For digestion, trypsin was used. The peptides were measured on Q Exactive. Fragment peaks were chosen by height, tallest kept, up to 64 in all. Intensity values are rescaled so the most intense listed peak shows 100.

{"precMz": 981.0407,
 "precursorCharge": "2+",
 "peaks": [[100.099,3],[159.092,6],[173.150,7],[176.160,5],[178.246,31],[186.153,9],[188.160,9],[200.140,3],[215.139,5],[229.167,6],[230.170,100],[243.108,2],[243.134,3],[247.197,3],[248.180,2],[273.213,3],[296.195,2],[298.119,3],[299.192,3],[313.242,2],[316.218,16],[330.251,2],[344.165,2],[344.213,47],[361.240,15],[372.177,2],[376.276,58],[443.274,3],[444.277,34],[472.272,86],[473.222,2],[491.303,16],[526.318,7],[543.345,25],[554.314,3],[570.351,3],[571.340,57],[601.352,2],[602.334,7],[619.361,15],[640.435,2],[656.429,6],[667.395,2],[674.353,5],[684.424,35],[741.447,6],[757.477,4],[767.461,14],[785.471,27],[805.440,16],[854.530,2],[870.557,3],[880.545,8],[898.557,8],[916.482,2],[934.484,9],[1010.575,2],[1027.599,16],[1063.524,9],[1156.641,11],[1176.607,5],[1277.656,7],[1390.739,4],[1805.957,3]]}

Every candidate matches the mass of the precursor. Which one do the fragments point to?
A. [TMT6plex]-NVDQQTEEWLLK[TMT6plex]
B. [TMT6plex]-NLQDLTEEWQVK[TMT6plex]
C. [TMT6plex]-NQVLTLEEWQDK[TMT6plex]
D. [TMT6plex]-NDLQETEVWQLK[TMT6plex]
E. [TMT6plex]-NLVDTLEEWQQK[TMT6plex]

Answer: C ([TMT6plex]-NQVLTLEEWQDK[TMT6plex]). A count of matched b and y ions gives 3 for A, 2 for B, 17 for C, 2 for D and 2 for E.

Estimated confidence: high, 99%
Peaks accounted for: 159.092 [imm W], 215.139 [internal LT], 230.170 [whole tag], 243.134 [internal LE], 316.218 [a1], 344.213 [b1], 372.177 [internal LEE], 376.276 [y1], 444.277 [a2], 472.272 [b2], 473.222 [internal TLEE], 491.303 [y2], 543.345 [a3], 554.314 [b3-NH3], 571.340 [b3], 601.352 [y3-H2O], 602.334 [y3-NH3], 619.361 [y3], 656.429 [a4], 667.395 [b4-NH3], 684.424 [b4], 757.477 [a5], 767.461 [b5-H2O], 785.471 [b5], 805.440 [y4], 870.557 [a6], 880.545 [b6-H2O], 898.557 [b6], 934.484 [y5], 1010.575 [b7-NH3], 1027.599 [b7], 1063.524 [y6], 1156.641 [b8], 1176.607 [y7], 1277.656 [y8], 1390.739 [y9]